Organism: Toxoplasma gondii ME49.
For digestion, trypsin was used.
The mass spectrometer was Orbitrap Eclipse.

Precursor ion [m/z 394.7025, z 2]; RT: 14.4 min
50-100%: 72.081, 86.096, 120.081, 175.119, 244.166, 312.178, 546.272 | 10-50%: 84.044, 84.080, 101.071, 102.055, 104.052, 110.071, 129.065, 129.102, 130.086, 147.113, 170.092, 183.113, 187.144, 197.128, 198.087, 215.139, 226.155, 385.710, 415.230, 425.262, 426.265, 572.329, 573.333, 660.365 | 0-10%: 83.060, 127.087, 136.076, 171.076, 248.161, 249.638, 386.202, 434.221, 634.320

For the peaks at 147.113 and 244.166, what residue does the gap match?
Spacing 97.053 -> proline (P), residue mass 97.053.

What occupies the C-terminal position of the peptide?
K, that is, lysine.

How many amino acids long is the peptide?
Peptide length = 7 residues.

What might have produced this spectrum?
EIMGNPK (confidence 0.99)

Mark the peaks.
mz,ion
147.11,y1
244.17,y2
415.23,y4
546.27,y5
129.10,y1-H2O
130.09,y1-NH3
226.16,y2-H2O
102.06,a1
215.14,a2
84.04,immonium E-H2O
84.08,immonium K-NH3
86.10,immonium L/I
104.05,immonium M